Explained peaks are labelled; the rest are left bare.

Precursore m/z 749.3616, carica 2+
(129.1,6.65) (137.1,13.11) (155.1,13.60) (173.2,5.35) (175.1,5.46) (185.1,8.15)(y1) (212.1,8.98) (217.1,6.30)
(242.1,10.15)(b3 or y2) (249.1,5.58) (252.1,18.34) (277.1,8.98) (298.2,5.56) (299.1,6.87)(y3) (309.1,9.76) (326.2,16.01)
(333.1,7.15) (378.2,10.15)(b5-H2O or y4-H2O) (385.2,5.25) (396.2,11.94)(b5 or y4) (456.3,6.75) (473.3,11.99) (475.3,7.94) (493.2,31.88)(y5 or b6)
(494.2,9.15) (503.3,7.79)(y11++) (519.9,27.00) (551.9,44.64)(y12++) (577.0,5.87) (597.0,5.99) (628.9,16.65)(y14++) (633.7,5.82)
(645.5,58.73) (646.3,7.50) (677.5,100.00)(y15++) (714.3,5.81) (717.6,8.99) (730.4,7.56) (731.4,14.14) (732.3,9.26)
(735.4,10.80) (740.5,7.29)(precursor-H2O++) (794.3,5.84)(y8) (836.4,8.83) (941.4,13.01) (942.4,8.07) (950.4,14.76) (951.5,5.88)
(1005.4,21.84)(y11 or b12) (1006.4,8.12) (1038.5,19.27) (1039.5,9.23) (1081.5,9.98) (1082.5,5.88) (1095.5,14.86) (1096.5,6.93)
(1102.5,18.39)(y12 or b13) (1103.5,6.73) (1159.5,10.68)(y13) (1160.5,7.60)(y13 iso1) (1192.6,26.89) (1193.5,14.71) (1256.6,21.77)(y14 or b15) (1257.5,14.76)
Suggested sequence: SGPPGPPGGPGM[Oxidation]PPGGR[Label:13C(6)15N(4)] (confident)
Modifications: oxidation on M12 and a heavy SILAC label on R17
Calculated monoisotopic mass: 1496.7070 Da
Matched intensity: 39%
Bond coverage: 8 of 16
Species: Homo sapiens

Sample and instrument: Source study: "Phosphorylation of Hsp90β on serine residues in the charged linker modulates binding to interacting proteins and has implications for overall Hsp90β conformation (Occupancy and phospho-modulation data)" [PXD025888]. Organism of origin: Homo sapiens. The measurements were made on Orbitrap Fusion. Expect fragment mass errors of up to 0.5 m/z.